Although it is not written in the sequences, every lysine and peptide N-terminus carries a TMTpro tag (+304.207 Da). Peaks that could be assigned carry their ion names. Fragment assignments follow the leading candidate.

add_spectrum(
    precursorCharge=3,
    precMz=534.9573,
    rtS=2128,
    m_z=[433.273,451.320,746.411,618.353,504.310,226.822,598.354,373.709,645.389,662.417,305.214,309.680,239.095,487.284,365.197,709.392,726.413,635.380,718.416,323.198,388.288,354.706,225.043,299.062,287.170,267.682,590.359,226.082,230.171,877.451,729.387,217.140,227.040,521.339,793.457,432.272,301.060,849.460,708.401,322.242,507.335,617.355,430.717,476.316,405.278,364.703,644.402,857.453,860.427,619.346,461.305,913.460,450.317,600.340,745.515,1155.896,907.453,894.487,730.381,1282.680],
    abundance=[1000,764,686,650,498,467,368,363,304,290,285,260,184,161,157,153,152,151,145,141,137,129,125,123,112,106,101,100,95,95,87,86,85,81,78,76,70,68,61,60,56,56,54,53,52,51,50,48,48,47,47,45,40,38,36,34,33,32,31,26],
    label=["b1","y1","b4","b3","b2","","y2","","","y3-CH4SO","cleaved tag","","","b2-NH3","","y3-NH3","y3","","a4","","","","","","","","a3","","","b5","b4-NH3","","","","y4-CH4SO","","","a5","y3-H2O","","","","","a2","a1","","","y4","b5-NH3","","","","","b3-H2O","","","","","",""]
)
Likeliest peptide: QANQMQM[Oxidation]K - secure
PTMs: oxidation on M7
Formula: C54[13C]14H117N15[15N]4O20S2
Monoisotopic mass: 1601.8515 Da
Matched intensity: 59%
Bond coverage: 7 of 7
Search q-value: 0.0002
Protein: Nucleoid-associated protein Bd3732 (Bd3732, Q6MH31)
Protein positions: 14-21
Taxon: Bdellovibrio bacteriovorus
Order taken from the database: none

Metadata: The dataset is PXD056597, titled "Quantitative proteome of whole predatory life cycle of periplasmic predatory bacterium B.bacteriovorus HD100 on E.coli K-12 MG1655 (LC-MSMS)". Species of origin: Bdellovibrio bacteriovorus HD100. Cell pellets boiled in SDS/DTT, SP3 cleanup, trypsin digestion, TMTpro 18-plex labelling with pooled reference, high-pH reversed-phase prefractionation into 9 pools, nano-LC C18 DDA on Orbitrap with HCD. Experimental condition: strain: HD100 and K-12 MG1655; material: cell pellet; genotype: wild type; medium: Ca/HEPES buffer. The proteins had been digested by trypsin. Instrument: Orbitrap Fusion Lumos.